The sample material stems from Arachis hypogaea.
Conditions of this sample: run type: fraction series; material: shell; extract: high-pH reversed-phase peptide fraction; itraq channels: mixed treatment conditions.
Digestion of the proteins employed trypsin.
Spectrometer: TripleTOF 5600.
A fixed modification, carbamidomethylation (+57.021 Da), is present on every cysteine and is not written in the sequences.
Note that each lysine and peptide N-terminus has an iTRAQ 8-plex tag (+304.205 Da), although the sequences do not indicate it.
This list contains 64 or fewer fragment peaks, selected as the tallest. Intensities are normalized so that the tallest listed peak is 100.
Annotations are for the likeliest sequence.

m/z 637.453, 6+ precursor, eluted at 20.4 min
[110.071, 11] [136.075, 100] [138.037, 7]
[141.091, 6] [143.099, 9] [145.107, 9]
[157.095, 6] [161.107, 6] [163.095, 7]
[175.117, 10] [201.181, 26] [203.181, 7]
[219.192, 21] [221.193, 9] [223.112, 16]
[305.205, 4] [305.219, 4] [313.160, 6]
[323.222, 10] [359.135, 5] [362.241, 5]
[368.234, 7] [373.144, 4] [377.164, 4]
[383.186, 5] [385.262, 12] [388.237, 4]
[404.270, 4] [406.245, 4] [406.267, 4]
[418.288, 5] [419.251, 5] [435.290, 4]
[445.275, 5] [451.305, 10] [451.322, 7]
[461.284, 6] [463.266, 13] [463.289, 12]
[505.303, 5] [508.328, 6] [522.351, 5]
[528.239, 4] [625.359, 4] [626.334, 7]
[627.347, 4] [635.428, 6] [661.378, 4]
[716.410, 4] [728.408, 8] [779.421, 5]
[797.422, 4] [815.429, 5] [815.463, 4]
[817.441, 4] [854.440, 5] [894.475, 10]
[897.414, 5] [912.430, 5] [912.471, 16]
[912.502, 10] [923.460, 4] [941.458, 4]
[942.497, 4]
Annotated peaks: 175.117 = y1 | 385.262 = y3 | 627.347 = y5 | 728.408 = y6 | 815.429 = y7 | 912.502 = y8 | 406.267 = b1 | 463.289 = b2 | 626.334 = b3 | 797.422 = b6 | 854.440 = b7 | 941.458 = b8 | 368.234 = y3-NH3 | 894.475 = y8-H2O | 445.275 = b2-H2O | 923.460 = b8-H2O | 435.290 = a2 | 136.075 = Y immonium
Best hit: TGYGGGGSYGSSYGGGGTYGSSYGTSYDPSTNQPIR
Estimated probability: 90%
Modifications: only the fixed ones
Calculated mass: 3818.6875 Da
Explained intensity: 40%
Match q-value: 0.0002
Residues whose order the peaks leave open: Y9-D28, N32-Q33, P34-I35